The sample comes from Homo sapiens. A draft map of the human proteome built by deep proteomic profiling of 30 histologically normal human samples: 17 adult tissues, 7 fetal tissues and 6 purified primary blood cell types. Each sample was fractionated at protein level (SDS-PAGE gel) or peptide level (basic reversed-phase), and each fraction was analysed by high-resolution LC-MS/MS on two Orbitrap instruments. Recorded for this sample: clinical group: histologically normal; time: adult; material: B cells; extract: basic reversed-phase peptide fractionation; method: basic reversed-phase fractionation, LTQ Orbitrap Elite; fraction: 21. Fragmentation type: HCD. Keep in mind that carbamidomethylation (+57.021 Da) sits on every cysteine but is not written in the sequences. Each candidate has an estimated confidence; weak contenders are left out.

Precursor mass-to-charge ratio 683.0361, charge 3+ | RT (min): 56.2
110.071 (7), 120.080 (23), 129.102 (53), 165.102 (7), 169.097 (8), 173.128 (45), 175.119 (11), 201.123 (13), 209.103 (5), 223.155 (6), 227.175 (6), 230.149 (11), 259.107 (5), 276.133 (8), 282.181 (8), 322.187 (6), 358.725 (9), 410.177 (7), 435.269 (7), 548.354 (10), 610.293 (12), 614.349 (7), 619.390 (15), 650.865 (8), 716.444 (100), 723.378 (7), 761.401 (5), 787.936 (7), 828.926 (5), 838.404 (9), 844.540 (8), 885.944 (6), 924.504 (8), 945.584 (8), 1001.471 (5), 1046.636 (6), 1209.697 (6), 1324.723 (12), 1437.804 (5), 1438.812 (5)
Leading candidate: SLSNAHIDYTTKPAIIFR (prob. 99%)
Modifications: none
Elemental formula: C93H147N25O27
Theoretical neutral mass: 2046.0898 Da
Backbone bonds with an ion: 14 of 17
Species: Homo sapiens
Order not shown by the fragments: S1-L2, S3-A5
Fragment assignments: 110.071 [imm. H] | 120.080 [imm. F] | 169.097 [int(PA)] | 173.128 [a2] | 175.119 [y1] | 201.123 [b2] | 209.103 [int(AH)] | 227.175 [int(II)] | 230.149 [int(TK)] | 282.181 [int(PAI)] | 322.187 [y2] | 358.725 [y6²⁺] | 410.177 [int(SNAH)] | 435.269 [y3] | 548.354 [y4] | 610.293 [b6] | 619.390 [y5] | 716.444 [y6] | 723.378 [b7] | 787.936 [y13²⁺] | 838.404 [b8] | 844.540 [y7] | 945.584 [y8] | 1001.471 [b9] | 1046.636 [y9] | 1209.697 [y10] | 1324.723 [y11] | 1437.804 [y12] | 1438.812 [y12 13C]